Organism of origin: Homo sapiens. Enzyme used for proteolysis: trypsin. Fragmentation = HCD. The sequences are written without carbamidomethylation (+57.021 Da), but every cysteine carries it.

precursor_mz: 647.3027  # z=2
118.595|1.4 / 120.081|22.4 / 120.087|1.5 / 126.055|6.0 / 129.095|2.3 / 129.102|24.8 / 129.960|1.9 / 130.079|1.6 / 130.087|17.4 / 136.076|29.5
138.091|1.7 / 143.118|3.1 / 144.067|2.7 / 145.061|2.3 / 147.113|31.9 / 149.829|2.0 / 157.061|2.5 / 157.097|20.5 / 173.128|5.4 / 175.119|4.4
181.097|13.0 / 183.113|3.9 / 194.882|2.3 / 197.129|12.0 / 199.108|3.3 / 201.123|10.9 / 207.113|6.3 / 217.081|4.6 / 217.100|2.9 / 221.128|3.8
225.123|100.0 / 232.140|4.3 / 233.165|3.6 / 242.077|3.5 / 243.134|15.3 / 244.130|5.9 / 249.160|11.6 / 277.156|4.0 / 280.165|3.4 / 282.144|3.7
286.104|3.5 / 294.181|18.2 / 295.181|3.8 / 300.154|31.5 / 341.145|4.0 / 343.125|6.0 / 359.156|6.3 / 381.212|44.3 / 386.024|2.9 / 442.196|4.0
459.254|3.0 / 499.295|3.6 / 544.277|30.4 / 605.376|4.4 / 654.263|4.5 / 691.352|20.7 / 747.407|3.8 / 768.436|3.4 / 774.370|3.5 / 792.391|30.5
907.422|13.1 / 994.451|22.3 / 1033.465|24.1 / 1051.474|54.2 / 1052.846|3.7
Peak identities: 225.123 [b2-H2O], 1051.474 [y9], 381.212 [y3], 147.113 [y1], 300.154 [b3], 792.391 [y6], 544.277 [y4], 136.076 [imm Y], 129.102 [y1-H2O], 1033.465 [y9-H2O], 120.081 [imm F], 994.451 [y8], 691.352 [y5], 157.097 [int VG], 294.181 [y2], 130.087 [y1-NH3], 243.134 [b2], 907.422 [y7], 359.156 [int VGSD], 244.130 [int VGS], 217.081 [int DT], 277.156 [y2-NH3], 282.144 [b3-H2O], 144.067 [b1], 145.061 [int GS]
Best candidate: [Acetyl]-TVGSDTFYSFK
Estimated probability: 99%
Modified residues: acetylation on the N-terminus | Calculated mass: 1292.5925 Da | Precursor error: -1.3 ppm | Matched intensity: 77% | Protein's organism: Homo sapiens | Neutral mass: 1292.591 Da | Residues the ladder does not order: none